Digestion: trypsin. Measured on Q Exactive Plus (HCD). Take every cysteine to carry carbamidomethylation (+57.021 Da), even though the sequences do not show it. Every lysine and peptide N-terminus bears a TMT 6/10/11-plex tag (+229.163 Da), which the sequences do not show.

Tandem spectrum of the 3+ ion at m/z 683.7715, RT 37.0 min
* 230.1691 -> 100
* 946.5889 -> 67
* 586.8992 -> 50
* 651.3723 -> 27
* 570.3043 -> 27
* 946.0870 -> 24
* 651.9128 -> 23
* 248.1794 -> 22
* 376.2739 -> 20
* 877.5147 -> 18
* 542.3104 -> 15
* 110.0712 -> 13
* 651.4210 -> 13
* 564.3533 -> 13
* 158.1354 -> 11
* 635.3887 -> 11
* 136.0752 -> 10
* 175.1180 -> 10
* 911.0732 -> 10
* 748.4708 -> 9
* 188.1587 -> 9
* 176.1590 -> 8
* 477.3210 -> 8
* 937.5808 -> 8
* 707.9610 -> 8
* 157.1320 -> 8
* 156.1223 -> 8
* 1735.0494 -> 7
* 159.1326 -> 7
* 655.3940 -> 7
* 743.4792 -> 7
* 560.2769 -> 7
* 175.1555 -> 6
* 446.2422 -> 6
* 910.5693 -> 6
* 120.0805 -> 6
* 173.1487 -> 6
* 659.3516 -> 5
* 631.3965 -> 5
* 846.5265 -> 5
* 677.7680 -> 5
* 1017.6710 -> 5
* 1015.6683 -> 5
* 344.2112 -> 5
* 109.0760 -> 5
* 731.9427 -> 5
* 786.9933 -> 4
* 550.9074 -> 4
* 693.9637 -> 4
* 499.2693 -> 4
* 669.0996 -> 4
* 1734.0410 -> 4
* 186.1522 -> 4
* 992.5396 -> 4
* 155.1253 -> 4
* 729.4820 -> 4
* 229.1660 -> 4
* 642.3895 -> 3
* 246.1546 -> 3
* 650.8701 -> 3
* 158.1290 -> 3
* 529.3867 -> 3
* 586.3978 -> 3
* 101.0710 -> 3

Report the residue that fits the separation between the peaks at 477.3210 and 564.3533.
Taking the difference yields 87.0323, in agreement with serine (S), residue mass 87.0320.

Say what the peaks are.
376.2739 → y(1) +K
477.3210 → y(2) +T
564.3533 → y(3) +S
635.3887 → y(4) +A
748.4708 → y(5) +L
877.5147 → y(6) +E
992.5396 → y(7) +D
731.9427 → y(9)²⁺ +LK
529.3867 → b(3)²⁺ +KLK
586.8992 → b(4)²⁺ +D
651.4210 → b(5)²⁺ +E
707.9610 → b(6)²⁺ +L
743.4792 → b(7)²⁺ +A
786.9933 → b(8)²⁺ +S
677.7680 → parent-H2O³⁺
230.1691 → whole tag

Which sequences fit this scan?
KLKDELASTK [firm, 99%]

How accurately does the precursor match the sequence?
The calculated value is m/z 683.7745, and the resulting error is -4.4 ppm.